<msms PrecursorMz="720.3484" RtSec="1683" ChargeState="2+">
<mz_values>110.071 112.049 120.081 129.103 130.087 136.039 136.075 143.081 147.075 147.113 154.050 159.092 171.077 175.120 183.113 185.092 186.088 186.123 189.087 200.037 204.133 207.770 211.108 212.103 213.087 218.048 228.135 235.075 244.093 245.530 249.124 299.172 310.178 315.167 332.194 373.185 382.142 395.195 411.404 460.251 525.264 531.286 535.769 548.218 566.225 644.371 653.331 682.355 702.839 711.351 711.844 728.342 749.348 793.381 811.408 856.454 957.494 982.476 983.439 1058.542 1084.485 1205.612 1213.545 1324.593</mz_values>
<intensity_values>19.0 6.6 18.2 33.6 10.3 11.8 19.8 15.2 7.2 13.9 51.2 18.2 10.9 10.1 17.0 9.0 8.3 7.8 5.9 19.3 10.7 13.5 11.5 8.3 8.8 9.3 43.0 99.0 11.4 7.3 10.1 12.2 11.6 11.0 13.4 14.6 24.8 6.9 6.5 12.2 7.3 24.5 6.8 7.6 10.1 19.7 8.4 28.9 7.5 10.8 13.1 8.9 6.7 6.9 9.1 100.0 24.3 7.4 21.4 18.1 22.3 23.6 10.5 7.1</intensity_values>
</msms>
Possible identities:
* SM[Oxidation]FTTPDIAQQGK - 99%
Modified residues: oxidation on M2 | Formula: C61H98N16O22S | Calculated monoisotopic mass: 1438.6762 Da | Intensity explained: 52% | Measured neutral mass: 1438.682 Da
Marked peaks: {"y_8": 856.454, "b_2": 235.075, "y_1-H2O": 129.103, "b_3": 382.142, "y_5": 531.286, "y_9": 957.494, "y_11": 1205.612, "y_6": 644.371, "imm. F": 120.081, "y_10": 1058.542, "y_1": 147.113, "y_3": 332.194, "prec-NH3++": 711.844, "y_4": 460.251, "y_3-NH3": 315.167, "b_2-CH4SO": 171.077, "prec-H2O++": 711.351, "y_2": 204.133, "y_1-NH3": 130.087, "internal FT": 249.124, "b_5-H2O": 566.225, "internal PD-CO": 185.092, "internal PD": 213.087, "internal QG": 186.088, "y_2-H2O": 186.123, "internal PDIAQ": 525.264}

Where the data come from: The protein sample was treated with trypsin for digestion. The peptide ions were fragmented by HCD; the mass spectrometer was Q Exactive.